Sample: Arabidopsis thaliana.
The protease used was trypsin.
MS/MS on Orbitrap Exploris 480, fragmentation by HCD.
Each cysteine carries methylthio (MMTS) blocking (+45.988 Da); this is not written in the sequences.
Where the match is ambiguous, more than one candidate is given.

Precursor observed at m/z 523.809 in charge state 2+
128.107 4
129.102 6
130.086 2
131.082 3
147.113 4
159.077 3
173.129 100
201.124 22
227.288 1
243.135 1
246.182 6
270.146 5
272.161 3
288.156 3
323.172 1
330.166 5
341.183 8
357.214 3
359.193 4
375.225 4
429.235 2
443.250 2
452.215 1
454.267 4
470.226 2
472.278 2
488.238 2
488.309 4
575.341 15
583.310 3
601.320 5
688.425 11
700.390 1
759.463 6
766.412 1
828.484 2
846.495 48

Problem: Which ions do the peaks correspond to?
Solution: 147.11 (y1+ +K), 246.18 (y2+ +V), 375.23 (y3+ +E), 488.31 (y4+ +L), 575.34 (y5+ +S), 688.43 (y6+ +I), 759.46 (y7+ +A), 846.50 (y8+ +S), 201.12 (b2+ +SI), 288.16 (b3+ +S), 359.19 (b4+ +A), 472.28 (b5+ +I), 129.10 (y1-H2O+), 130.09 (y1-NH3+), 357.21 (y3-H2O+), 828.48 (y8-H2O+), 270.15 (b3-H2O+), 341.18 (b4-H2O+), 454.27 (b5-H2O+), 173.13 (a2+), 131.08 (internal-SA-CO), 159.08 (internal-SA), 243.14 (internal-LE), 272.16 (internal-ISA), 330.17 (internal-SLE), 429.24 (internal-SLEV), 443.25 (internal-ISLE)

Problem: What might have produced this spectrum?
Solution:
#1 SISAISLEVK 0.99